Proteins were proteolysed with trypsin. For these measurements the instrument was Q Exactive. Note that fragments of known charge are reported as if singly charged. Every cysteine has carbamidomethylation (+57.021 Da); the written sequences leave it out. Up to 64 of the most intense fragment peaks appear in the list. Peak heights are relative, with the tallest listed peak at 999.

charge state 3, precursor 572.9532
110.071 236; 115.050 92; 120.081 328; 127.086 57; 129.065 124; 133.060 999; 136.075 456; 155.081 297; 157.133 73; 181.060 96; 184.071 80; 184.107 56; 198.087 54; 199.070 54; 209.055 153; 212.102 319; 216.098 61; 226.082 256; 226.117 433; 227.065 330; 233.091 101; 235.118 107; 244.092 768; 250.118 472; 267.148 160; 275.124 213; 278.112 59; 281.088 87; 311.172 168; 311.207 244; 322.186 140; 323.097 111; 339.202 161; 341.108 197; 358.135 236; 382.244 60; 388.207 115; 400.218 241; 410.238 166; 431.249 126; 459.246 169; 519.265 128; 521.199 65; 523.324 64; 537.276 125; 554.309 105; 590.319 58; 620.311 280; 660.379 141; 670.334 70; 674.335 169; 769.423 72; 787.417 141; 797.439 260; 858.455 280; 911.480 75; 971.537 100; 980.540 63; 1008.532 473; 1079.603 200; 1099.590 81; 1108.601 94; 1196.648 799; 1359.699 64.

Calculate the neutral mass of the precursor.
Neutral mass: 1715.838 Da; formula: (m/z − 1.00728) × 3.

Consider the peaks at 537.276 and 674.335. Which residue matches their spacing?
That is a gap of 137.059, so it matches histidine (H) (residue mass 137.059).

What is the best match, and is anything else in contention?
DQNYPGAIAIHHPNVA
Estimated confidence: 99%

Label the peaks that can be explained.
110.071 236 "imm(H)"; 115.050 92 "?"; 120.081 328 "?"; 127.086 57 "?"; 129.065 124 "?"; 133.060 999 "?"; 136.075 456 "imm(Y)"; 155.081 297 "?"; 157.133 73 "?"; 181.060 96 "?"; 184.071 80 "?"; 184.107 56 "?"; 198.087 54 "?"; 199.070 54 "?"; 209.055 153 "?"; 212.102 319 "?"; 216.098 61 "a(2)"; 226.082 256 "b(2)-H2O"; 226.117 433 "PGA internal"; 227.065 330 "b(2)-NH3"; 233.091 101 "?"; 235.118 107 "?"; 244.092 768 "b(2)"; 250.118 472 "?"; 267.148 160 "?"; 275.124 213 "?"; 278.112 59 "?"; 281.088 87 "?"; 311.172 168 "PNV internal"; 311.207 244 "?"; 322.186 140 "AIH internal"; 323.097 111 "?"; 339.202 161 "PGAI internal"; 341.108 197 "b(3)-NH3"; 358.135 236 "b(3)"; 382.244 60 "?"; 388.207 115 "IHH internal"; 400.218 241 "y(4)"; 410.238 166 "PGAIA internal"; 431.249 126 "?"; 459.246 169 "AIHH internal"; 519.265 128 "?"; 521.199 65 "b(4)"; 523.324 64 "PGAIAI internal"; 537.276 125 "y(5)"; 554.309 105 "?"; 590.319 58 "y(12)-NH3++"; 620.311 280 "?"; 660.379 141 "?"; 670.334 70 "?"; 674.335 169 "y(6)"; 769.423 72 "?"; 787.417 141 "y(7)"; 797.439 260 "?"; 858.455 280 "y(8)"; 911.480 75 "?"; 971.537 100 "y(9)"; 980.540 63 "?"; 1008.532 473 "?"; 1079.603 200 "?"; 1099.590 81 "y(11)"; 1108.601 94 "?"; 1196.648 799 "y(12)"; 1359.699 64 "?".

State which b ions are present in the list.
b2, b3 and b4.

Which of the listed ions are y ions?
y4, y5, y6, y7, y8, y9, y11 and y12.

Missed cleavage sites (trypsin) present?
No.